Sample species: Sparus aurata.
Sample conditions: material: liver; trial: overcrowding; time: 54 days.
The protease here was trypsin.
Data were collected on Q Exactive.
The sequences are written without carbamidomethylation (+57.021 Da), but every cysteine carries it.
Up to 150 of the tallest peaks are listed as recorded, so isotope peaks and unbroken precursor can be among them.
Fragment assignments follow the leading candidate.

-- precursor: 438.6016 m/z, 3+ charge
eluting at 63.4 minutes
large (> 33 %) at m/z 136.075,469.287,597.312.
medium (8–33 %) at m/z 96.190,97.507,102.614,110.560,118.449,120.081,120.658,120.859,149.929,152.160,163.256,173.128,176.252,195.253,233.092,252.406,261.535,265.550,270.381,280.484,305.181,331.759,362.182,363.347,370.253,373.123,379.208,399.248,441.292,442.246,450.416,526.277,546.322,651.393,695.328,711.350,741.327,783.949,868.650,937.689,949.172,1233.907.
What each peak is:
y3	305.181
y6	546.322
b5	469.287
b7-H2O	651.393
a5	441.292
Likeliest peptide: RAGIAVTVAGLTGK
Match probability: 0.60
Could also be: another sequence or form (0.40)
Observed mass: 1312.783 Da